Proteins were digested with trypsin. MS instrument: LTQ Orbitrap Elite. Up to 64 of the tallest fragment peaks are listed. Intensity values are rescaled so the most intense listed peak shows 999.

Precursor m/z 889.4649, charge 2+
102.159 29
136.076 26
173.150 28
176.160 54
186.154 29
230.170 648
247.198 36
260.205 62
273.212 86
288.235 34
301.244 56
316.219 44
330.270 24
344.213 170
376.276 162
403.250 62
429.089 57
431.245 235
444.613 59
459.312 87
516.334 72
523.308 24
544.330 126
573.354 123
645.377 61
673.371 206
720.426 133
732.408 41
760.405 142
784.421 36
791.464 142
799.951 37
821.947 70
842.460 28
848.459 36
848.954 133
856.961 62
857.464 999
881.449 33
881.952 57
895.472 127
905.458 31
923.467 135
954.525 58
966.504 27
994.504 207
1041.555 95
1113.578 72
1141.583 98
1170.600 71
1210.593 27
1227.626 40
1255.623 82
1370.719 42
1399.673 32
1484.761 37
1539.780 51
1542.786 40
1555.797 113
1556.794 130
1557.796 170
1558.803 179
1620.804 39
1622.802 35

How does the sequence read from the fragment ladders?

With m/z 889.4649 and charge 2+, the precursor has a neutral mass of 1776.915 Da.

y ions: C-terminus first, starting mass water plus a proton (19.018):
y1 376.276: +357.258 = K(+229.16)
y2 523.308: +147.032 = M(+15.99)
y4 784.421: +261.113 = a gap that could be F + N
Last y ion to whole peptide (MH+): 993.50 = a stretch of undetermined residues

b series, N-terminal end first, starting from the mass of a proton (1.007):
b1 344.213: +343.206 = N with the terminal +229.16
b2 431.245: +87.032 = S
b3 544.330: +113.085 = L/I
b4 673.371: +129.041 = E
b5 760.405: +87.034 = S
b6 923.467: +163.062 = Y
b7 994.504: +71.037 = A
b8 1141.583: +147.079 = F
b9 1255.623: +114.040 = N
Last b -> MH+ - H2O (whole peptide): 504.29 = a gap that could be K(+229.16) + M(+15.99)

The matched sequence, [TMT6plex]-NSLESYAFNM[Oxidation]K[TMT6plex], has a theoretical mass of 1776.912 Da. The ladders do not distinguish L from I.

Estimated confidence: 99%
Peak identities:
  857.464 precursor-CH4SO^2
  230.170 whole tag
  431.245 b2
  994.504 b7
  673.371 b4
  344.213 b1
  376.276 y1
  760.405 b5
  791.464 y5-CH4SO
  923.467 b6
  720.426 y4-CH4SO
  895.472 a6
  544.330 b3
  573.354 y3-CH4SO
  1141.583 b8
  1041.555 y7-CH4SO
  459.312 y2-CH4SO
  1255.623 b9
  1113.578 a8
  516.334 a3
  1170.600 y8-CH4SO
  403.250 a2
  645.377 a4
  954.525 y6-CH4SO
  316.219 a1
  1370.719 y10-CH4SO
  732.408 a5
  1227.626 a9
  784.421 y4
  905.458 b6-H2O
  966.504 a7
  136.076 Imm-Y
  523.308 y2